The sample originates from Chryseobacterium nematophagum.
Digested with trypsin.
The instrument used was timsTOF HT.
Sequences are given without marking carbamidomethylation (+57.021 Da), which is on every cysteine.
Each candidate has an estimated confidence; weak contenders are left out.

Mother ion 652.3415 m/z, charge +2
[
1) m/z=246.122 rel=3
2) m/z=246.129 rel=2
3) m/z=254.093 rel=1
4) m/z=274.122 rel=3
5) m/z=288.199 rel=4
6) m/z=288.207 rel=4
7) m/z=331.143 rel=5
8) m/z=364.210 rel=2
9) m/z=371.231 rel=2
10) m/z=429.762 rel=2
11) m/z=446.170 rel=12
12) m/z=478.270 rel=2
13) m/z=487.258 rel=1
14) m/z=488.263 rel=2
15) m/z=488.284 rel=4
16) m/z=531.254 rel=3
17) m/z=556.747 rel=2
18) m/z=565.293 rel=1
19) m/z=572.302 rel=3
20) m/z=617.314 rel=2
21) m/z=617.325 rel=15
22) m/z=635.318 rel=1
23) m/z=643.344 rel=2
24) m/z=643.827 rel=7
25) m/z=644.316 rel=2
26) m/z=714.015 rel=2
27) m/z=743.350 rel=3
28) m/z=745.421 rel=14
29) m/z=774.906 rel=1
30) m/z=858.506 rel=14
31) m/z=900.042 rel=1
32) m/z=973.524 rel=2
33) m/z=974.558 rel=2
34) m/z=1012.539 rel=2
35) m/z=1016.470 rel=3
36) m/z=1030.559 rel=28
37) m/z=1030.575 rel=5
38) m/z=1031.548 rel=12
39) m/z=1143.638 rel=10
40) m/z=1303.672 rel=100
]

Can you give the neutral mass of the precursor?
Result 1302.668 Da; calc: (m/z − 1.00728) × 2.

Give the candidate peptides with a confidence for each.
* CLGDIKEAEIR, firm, 99%

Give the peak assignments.
- a2, 246.129
- b2, 274.122
- y2, 288.207
- b3, 331.143
- y6-H2O(2+), 364.210
- IKE internal, 371.231
- y7(2+), 429.762
- b4, 446.170
- y8-H2O(2+), 478.270
- y4, 488.284
- y5, 617.325
- p-NH3(2+), 643.827
- y6, 745.421
- y7, 858.506
- y8, 973.524
- y9-H2O, 1012.539
- b9, 1016.470
- y9, 1030.559
- y10, 1143.638
- p, 1303.672

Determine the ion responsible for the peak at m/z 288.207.
m/z 288.207, ion y2, the last 2 residues (IR), charge 1+.

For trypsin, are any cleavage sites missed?
1 altogether: after K6.